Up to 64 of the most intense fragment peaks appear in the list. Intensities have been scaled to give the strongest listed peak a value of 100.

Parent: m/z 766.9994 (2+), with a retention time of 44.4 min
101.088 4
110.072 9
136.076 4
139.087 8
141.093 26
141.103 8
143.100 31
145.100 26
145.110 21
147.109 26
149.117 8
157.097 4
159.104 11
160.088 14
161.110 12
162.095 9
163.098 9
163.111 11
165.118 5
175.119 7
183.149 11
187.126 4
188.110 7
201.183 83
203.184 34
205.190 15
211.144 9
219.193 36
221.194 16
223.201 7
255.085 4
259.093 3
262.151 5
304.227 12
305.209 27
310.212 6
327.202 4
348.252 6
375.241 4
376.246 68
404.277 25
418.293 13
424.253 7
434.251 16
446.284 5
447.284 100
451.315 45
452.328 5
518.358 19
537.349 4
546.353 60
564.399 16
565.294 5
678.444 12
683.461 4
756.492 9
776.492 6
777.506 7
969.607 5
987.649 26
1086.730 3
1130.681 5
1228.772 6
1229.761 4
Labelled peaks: intact tag (305.209), internal VPI (310.212), internal IVN (327.202), a1 (348.252), b1 (376.246), internal PIVN (424.253), b2 (447.284), y1 (451.315), a3 (518.358), b3 (546.353), y2 (564.399), y3 (678.444), b5 (756.492), y4 (777.506), b7 (969.607), y6 (987.649), y7 (1086.730)
Proposed sequence: (+304.21)-AAVPIVNLK(+304.21) - 99%
Elemental formula: C57[13C]14H125N17[15N]2O17
Monoisotopic mass: 1531.9911 Da
Precursor mass error: -4.5 ppm
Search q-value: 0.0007
Taxon: Homo sapiens
Precursor neutral mass: 1531.984 Da

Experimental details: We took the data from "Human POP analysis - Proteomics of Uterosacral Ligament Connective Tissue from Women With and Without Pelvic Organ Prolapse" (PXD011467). Organism of origin: Homo sapiens. The sample: material: uterosacral ligament connective tissue. Proteolysis: trypsin. The experiment used Q Exactive as its mass spectrometer.